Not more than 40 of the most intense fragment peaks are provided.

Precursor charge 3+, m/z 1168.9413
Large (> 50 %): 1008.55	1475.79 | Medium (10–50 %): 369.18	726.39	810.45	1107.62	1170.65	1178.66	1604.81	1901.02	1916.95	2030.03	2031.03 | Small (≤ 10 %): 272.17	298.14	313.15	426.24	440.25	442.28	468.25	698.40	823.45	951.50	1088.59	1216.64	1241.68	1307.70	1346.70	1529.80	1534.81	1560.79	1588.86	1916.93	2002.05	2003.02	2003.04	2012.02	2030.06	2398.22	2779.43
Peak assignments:
  272.17 y2
  442.28 y4
  810.45 y8
  1008.55 y10
  1107.62 y11
  1178.66 y12
  1307.70 y13
  1475.79 y15
  1588.86 y16
  1901.02 y20
  2002.05 y21
  2779.43 y30
  726.39 b7
  823.45 b8
  1088.59 b11
  1216.64 b13
  1604.81 b17
  1916.95 b21
  2030.03 b22
  2398.22 b26
  1560.79 b34++
  2012.02 b22-H2O
  698.40 a7
  298.14 internal PAE
  313.15 internal PSGA
  369.18 internal PAEA
  426.24 internal PSGAL
  468.25 internal PAEAV
  2003.04 y21 M+1
  2031.03 b22 M+1
Peptide: LNRPSSAPPPAGAETGTPSGALPAEAVPTPAAEGIPR
Assignment confidence: probable
Theoretical neutral mass: 3503.8009 Da | Intensity explained: 88% | Source protein: Uncharacterized protein (SRIMR7_21585, A0ABY3Z4Q3) | Observed mass: 3503.802 Da | Order not shown by the fragments: L1-A7, P9-A11, G12-A13, E14-G16, P18-A21, P23-A24, P28-T29, P30-E33, P36-R37

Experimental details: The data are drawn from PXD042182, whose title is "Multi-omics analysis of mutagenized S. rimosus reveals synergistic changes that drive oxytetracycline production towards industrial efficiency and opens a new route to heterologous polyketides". Material from Streptomyces rimosus subsp. rimosus was analysed. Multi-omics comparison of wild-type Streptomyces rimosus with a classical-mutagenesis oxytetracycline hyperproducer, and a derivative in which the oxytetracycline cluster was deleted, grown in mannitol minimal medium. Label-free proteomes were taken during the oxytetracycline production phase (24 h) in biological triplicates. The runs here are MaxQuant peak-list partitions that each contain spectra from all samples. The sample: material: cells. Digestion enzyme: trypsin. The instrument used was Q Exactive HF. These are deconvoluted peaks, so an ion of higher charge, the precursor included, can appear at its 1+ m/z.